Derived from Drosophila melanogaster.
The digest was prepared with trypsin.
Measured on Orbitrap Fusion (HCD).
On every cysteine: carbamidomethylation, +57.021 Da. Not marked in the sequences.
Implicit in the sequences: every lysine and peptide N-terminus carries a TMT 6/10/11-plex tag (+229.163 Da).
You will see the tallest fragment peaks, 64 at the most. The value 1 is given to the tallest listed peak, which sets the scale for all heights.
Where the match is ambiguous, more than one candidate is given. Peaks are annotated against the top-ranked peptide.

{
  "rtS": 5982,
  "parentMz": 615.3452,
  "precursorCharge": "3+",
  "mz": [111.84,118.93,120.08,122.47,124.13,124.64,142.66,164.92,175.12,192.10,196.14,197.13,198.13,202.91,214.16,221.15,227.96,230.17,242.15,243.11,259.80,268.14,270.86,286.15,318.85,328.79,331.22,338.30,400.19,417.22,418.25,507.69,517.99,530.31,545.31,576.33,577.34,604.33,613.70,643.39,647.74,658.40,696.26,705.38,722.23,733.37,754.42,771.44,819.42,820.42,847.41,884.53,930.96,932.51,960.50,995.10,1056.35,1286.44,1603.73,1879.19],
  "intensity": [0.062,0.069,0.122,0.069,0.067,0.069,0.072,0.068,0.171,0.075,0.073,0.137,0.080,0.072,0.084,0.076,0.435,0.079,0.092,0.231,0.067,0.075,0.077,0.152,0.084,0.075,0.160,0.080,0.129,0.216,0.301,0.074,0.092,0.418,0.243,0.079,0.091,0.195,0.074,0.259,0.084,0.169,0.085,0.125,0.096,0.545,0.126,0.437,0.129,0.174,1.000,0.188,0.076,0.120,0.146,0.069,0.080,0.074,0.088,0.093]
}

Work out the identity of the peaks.
175.12 y1 +R | 417.22 y3 +NQ | 530.31 y4 +L | 643.39 y5 +L | 771.44 y6 +Q | 884.53 y7 +L | 331.22 b1 +T | 418.25 b2 +S | 604.33 b3 +W | 733.37 b4 +E | 847.41 b5 +N | 960.50 b6 +L | 286.15 y2-NH3 | 400.19 y3-NH3 | 754.42 y6-NH3 | 705.38 y11-NH3 2+ | 576.33 a3 | 819.42 a5 | 932.51 a6 | 214.16 internal-LQ-CO | 242.15 internal-LQ | 243.11 internal-NQ | 230.17 tag ion

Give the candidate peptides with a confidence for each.
  TSWENLLQLLNQR, probability 0.99

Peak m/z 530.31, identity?
That's y4 at m/z 530.31, in other words the last 4 residues (LNQR), charge 1+.